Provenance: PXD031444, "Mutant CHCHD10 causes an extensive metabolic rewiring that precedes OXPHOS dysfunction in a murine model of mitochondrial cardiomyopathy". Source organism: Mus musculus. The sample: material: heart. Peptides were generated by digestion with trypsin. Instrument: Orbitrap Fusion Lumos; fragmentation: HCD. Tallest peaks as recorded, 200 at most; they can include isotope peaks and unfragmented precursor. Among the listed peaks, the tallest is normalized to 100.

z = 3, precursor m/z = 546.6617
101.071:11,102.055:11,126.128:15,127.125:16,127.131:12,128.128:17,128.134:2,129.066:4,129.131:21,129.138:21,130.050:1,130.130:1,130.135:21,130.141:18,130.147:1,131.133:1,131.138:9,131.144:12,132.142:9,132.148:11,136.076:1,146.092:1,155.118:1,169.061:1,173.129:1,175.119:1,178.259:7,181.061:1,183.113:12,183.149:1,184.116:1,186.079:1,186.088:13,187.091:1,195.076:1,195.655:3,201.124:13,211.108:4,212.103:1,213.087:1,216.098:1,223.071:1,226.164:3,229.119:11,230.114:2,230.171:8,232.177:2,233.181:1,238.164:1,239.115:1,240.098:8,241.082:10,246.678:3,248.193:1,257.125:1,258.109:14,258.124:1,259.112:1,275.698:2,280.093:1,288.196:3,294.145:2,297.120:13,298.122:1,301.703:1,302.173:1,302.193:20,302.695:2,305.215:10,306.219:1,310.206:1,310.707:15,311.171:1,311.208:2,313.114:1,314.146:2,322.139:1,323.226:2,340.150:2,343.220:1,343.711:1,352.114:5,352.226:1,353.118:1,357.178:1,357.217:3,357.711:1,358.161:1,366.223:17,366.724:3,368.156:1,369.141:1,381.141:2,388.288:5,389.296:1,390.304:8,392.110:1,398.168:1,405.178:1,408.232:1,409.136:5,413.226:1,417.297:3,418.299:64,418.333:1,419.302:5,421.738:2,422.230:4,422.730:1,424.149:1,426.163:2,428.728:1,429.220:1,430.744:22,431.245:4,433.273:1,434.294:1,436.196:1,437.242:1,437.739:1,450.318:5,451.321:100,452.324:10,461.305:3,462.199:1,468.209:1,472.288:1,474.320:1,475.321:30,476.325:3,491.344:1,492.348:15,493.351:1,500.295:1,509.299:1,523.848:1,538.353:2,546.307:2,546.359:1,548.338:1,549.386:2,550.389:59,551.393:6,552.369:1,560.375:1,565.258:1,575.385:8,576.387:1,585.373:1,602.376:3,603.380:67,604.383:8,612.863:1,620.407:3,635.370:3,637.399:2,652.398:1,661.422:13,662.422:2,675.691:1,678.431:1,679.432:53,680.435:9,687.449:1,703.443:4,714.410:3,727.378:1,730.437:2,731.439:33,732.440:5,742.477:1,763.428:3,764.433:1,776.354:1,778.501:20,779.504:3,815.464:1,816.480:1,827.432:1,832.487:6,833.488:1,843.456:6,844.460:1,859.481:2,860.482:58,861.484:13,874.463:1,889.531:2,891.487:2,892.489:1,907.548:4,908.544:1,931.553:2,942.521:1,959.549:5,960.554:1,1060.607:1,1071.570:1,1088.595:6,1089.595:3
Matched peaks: 451.321 -> y1 | 226.164 -> y1^2 | 550.389 -> y2 | 275.698 -> y2^2 | 679.432 -> y3 | 778.501 -> y4 | 907.548 -> y5 | 418.299 -> b1 | 475.321 -> b2 | 603.380 -> b3 | 731.439 -> b4 | 860.482 -> b5 | 959.549 -> b6 | 1088.595 -> b7 | 434.294 -> y1-17 | 661.422 -> y3-18 | 889.531 -> y5-18 | 509.299 -> y6-18^2 | 585.373 -> b3-18 | 714.410 -> b4-17 | 843.456 -> b5-17 | 942.521 -> b6-17 | 1071.570 -> b7-17 | 390.304 -> a1 | 575.385 -> a3 | 703.443 -> a4 | 832.487 -> a5 | 931.553 -> a6 | 186.088 -> int(GQ) | 201.124 -> int(EV-28) | 211.108 -> int(EV-18) | 229.119 -> int(EV) | 230.114 -> int(QE-28) | 240.098 -> int(QE-18) | 257.125 -> int(QQ) | 258.109 -> int(QE) | 314.146 -> int(GQQ) | 340.150 -> int(EVE-18) | 357.178 -> int(QEV) | 358.161 -> int(EVE) | 101.071 -> Q immonium | 102.055 -> E immonium | 305.215 -> cleaved tag | 126.128 -> tag reporter | 127.125 -> tag reporter | 127.131 -> tag reporter | 128.128 -> tag reporter | 128.134 -> tag reporter | 129.131 -> tag reporter | 129.138 -> tag reporter | 130.130 -> tag reporter | 130.135 -> tag reporter | 130.141 -> tag reporter | 130.147 -> tag reporter | 131.133 -> tag reporter | 131.138 -> tag reporter | 131.144 -> tag reporter | 132.142 -> tag reporter | 132.148 -> tag reporter | 187.091 -> int(GQ) M+1 | 259.112 -> int(QE) M+1 | 306.219 -> cleaved tag M+1 | 419.302 -> b1 M+1 | 452.324 -> y1 M+1 | 476.325 -> b2 M+1 | 551.393 -> y2 M+1 | 576.387 -> a3 M+1 | 604.383 -> b3 M+1 | 662.422 -> y3-18 M+1 | 680.435 -> y3 M+1 | 732.440 -> b4 M+1 | 779.504 -> y4 M+1 | 833.488 -> a5 M+1 | 844.460 -> b5-17 M+1 | 861.484 -> b5 M+1 | 908.544 -> y5 M+1 | 960.554 -> b6 M+1 | 1089.595 -> b7 M+1
Sequence: [TMTpro]-IGQQEVEVK[TMTpro] (almost certain, 99%)
Modifications: a TMTpro tag on the N-terminus and a TMTpro tag on K9 | Formula: C60[13C]14H126N14[15N]4O22 | Error: -0.8 ppm | Intensity explained: 75% | Bond coverage: 8 of 8 | From protein: Complement C3 (C3, P01027) | Location: 905-913 | Protein's organism: Mus musculus | Precursor neutral mass: 1636.963 Da